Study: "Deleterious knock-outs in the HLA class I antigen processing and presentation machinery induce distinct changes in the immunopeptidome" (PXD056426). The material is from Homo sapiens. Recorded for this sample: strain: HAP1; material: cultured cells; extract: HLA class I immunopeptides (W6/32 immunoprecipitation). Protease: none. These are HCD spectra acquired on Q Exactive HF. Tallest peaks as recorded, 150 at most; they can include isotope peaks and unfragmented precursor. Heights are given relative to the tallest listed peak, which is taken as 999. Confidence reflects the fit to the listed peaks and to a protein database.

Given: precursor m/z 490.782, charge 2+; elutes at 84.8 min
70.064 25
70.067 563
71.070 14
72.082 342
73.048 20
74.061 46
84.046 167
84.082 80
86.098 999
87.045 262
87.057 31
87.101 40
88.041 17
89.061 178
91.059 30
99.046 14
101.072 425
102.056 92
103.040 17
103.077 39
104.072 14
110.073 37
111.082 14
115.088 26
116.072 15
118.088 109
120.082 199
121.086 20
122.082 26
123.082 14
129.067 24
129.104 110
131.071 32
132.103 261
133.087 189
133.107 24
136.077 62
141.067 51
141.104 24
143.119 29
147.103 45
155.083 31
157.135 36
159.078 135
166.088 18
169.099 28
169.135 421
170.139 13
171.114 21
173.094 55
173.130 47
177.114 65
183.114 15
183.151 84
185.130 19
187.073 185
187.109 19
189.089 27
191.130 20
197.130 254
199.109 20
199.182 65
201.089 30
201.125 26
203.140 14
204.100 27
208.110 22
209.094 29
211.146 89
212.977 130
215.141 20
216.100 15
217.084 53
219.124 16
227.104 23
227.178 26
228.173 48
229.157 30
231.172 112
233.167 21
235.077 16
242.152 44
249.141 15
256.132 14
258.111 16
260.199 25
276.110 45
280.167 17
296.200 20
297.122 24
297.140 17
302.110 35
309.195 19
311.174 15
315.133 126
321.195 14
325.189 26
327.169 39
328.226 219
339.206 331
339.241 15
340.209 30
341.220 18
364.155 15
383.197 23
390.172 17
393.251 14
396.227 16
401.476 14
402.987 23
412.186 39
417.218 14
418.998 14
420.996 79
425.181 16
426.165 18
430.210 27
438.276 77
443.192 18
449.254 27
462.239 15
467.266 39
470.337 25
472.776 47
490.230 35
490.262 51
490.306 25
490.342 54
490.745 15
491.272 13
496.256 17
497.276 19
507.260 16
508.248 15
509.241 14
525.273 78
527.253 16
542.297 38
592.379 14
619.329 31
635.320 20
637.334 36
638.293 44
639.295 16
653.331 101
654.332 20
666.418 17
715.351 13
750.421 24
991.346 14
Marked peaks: Imm-P = 70.064, Imm-V = 72.082, Imm-E-H2O = 84.046, Imm-L/I = 86.098, Imm-L/I isotope = 87.101, Imm-Q = 101.072, Imm-E = 102.056, y1+ = 132.103, y1+ isotope = 133.107, a2+ = 159.078, b2+ = 187.073, y2+ = 231.172, b3-H2O+ = 297.122, b3+ = 315.133, int. QPV = 325.189, y3+ = 328.226, int. QPL = 339.206, int. QPL isotope = 340.209, b4+ = 412.186, y4-H2O+ = 438.276, int. QPLQ = 467.266, a5+ = 497.276, b5-H2O+ = 507.260, b5-NH3+ = 508.248, b5+ = 525.273, b6-H2O+ = 635.320, b6+ = 653.331, b6+ isotope = 654.332
Possible identities:
#1 GEQPLQPVL, firm, 99%
Mods: none
Elemental formula: C44H73N11O14
Matched intensity: 42%
Backbone bonds with an ion: 7 of 8
Source protein: H/ACA ribonucleoprotein complex non-core subunit NAF1 (NAF1, Q96HR8)
Residues: 63-71
Protein's organism: Homo sapiens
Neutral mass: 979.549 Da